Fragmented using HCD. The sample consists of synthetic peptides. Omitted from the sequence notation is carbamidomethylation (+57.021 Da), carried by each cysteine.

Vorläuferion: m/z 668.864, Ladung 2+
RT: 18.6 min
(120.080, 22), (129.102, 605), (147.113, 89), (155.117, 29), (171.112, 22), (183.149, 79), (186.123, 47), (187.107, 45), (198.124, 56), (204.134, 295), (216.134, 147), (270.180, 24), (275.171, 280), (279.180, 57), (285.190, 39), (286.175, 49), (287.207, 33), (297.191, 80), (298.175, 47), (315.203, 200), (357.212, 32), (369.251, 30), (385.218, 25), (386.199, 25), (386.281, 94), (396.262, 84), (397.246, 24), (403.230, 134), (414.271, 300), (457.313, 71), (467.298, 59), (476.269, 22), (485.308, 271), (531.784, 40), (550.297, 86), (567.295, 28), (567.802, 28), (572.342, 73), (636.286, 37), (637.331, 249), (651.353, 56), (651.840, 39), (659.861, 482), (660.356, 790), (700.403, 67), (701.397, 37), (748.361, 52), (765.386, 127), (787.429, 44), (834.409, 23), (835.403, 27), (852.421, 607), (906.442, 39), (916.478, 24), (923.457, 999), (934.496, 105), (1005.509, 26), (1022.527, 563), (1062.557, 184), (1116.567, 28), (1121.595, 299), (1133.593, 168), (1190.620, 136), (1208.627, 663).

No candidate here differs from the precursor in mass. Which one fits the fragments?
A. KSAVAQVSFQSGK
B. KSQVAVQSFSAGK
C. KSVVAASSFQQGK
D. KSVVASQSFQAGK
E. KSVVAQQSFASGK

Option D.

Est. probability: 0.99
Assignments: 120.080 immonium F; 129.102 y1-18; 147.113 y1; 171.112 int VA; 186.123 y2-18; 187.107 y2-17; 198.124 b2-18; 204.134 y2; 216.134 b2; 270.180 int VVA; 275.171 y3; 286.175 int SVV; 287.207 a3; 297.191 b3-18; 298.175 b3-17; 315.203 b3; 357.212 int SVVA; 385.218 y4-18; 386.199 y4-17; 396.262 b4-18; 397.246 b4-17; 403.230 y4; 414.271 b4; 457.313 a5; 467.298 b5-18; 485.308 b5; 531.784 b10(2+); 550.297 y5; 567.295 b11(2+); 567.802 b11(2+) isotope; 572.342 b6; 637.331 y6; 659.861 precursor-18(2+); 660.356 precursor-17(2+); 700.403 b7; 748.361 y7-17; 765.386 y7; 787.429 b8; 834.409 y8-18; 852.421 y8; 923.457 y9; 934.496 b9; 1022.527 y10; 1062.557 b10; 1116.567 b11-17; 1121.595 y11; 1133.593 b11; 1190.620 b12; 1208.627 y12